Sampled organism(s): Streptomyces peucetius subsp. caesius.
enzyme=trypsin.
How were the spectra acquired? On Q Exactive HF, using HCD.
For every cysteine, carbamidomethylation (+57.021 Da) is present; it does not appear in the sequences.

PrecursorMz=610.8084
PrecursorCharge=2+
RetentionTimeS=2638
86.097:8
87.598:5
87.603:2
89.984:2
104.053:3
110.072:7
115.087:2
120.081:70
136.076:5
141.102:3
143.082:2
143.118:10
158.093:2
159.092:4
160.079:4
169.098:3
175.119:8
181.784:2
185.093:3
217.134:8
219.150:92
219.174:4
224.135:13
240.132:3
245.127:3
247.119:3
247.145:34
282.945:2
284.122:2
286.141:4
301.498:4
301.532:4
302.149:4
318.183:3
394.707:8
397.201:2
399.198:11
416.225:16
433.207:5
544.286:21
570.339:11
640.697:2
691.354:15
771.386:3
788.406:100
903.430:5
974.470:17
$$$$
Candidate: FVADPFGAPGSR
Confidence: 99%
Formula: C56H81N15O16
Precursor error: +3.0 ppm
Intensity explained: 78%
Observed mass: 1219.602 Da
Residues the ladder does not order: F1-V2, G7-A8, P9-S11
Peaks accounted for:
120.081	F immonium
141.102	internal AP-CO
158.093	y1-NH3
169.098	internal AP
175.119	y1
219.150	a2
245.127	y2-NH3
247.145	b2
286.141	internal VAD
302.149	y3-NH3
318.183	b3
394.707	y8++
399.198	y4-NH3
416.225	y4
433.207	b4
544.286	y6
691.354	y7
771.386	y8-NH3
788.406	y8
903.430	y9
974.470	y10